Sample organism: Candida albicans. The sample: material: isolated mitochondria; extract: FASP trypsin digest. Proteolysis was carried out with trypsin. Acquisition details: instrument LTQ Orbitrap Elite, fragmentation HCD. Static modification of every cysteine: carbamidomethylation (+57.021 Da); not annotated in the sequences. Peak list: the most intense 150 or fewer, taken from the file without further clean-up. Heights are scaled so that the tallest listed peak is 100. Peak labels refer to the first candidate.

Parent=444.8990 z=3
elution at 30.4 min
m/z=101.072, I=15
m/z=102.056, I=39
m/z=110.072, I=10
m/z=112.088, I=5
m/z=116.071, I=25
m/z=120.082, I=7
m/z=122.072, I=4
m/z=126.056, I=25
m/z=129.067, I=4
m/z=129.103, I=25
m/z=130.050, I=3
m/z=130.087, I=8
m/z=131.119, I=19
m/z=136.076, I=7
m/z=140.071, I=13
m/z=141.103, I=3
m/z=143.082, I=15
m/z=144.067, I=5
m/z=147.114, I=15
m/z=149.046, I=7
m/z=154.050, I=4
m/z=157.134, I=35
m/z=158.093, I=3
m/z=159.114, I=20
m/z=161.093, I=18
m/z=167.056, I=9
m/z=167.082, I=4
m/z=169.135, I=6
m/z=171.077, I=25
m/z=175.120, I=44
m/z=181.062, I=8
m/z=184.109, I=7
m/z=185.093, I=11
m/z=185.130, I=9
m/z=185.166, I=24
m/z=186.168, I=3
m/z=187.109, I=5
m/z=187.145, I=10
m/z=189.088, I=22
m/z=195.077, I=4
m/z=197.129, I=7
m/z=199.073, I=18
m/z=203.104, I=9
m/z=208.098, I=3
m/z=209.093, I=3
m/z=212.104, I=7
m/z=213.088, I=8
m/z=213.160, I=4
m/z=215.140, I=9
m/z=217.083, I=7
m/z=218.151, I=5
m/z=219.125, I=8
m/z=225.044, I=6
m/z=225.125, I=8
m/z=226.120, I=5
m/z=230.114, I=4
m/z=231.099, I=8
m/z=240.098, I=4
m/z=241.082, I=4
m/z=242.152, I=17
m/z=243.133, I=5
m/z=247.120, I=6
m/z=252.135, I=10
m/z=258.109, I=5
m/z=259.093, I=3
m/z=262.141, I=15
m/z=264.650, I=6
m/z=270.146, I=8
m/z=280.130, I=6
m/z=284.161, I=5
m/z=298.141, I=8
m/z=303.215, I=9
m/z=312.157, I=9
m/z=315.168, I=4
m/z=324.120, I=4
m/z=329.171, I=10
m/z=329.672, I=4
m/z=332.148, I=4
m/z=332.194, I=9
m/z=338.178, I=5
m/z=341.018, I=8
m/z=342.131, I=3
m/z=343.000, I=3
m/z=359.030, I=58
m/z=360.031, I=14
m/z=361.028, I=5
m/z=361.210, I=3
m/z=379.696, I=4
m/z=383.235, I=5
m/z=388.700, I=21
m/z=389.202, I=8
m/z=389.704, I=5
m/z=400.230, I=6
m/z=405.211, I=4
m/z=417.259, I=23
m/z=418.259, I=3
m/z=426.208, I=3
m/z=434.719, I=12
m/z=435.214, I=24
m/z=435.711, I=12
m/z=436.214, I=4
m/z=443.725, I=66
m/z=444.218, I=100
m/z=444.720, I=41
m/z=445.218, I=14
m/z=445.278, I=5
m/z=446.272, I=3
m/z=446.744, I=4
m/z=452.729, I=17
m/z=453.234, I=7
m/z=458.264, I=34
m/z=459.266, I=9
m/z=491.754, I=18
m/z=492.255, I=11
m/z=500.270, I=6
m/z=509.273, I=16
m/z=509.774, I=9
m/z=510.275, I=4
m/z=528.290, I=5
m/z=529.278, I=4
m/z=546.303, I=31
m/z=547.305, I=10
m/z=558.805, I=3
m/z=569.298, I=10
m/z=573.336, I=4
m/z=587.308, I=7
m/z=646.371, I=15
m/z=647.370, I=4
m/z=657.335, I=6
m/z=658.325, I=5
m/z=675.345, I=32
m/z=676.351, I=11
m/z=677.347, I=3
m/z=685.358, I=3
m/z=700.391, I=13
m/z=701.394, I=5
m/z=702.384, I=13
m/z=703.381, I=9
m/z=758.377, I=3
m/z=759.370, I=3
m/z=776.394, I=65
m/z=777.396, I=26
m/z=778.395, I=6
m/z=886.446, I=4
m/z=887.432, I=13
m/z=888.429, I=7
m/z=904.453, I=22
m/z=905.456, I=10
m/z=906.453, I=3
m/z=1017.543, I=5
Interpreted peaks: y(1) +R = 175.120 | y(2) +K = 303.215 | y(3) +N = 417.259 | y(4) +E = 546.303 | y(5) +E = 675.345 | y(5) 2+ = 338.178 | y(6) +T = 776.394 | y(6) 2+ = 388.700 | y(7) +Q = 904.453 | y(7) 2+ = 452.729 | y(8) +I = 1017.543 | y(8) 2+ = 509.273 | y(9) 2+ +V = 558.805 | b(2) +ES = 217.083 | y(1)-NH3 = 158.093 | y(3)-NH3 = 400.230 | y(4)-H2O = 528.290 | y(4)-NH3 = 529.278 | y(4)-H2O 2+ = 264.650 | y(5)-H2O = 657.335 | y(5)-NH3 = 658.325 | y(5)-H2O 2+ = 329.171 | y(6)-H2O = 758.377 | y(6)-NH3 = 759.370 | y(6)-H2O 2+ = 379.696 | y(7)-H2O = 886.446 | y(7)-NH3 = 887.432 | y(8)-H2O 2+ = 500.270 | b(2)-H2O = 199.073 | b(3)-H2O = 298.141 | a(1) = 102.056 | a(2) = 189.088 | Q immonium = 101.072 | R-NH3 immonium = 112.088 | y(5)-H2O 2+ isotope = 329.672 | y(6) 2+ isotope = 389.202 | y(6) 2+ 2nd isotope = 389.704 | y(3) isotope = 418.259 | y(7) 2+ isotope = 453.234 | y(8) 2+ isotope = 509.774 | y(8) 2+ 2nd isotope = 510.275 | y(4) isotope = 547.305 | y(5) isotope = 676.351 | y(6) isotope = 777.396 | y(6) 2nd isotope = 778.395 | y(7)-NH3 isotope = 888.429 | y(7) isotope = 905.456 | y(7) 2nd isotope = 906.453
First choice: ESVIQTEENKR - 99%
Error: +5.3 ppm; Matched intensity: 34%; Cleavages seen: 9 of 10; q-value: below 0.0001; Residues the ladder does not order: E1-S2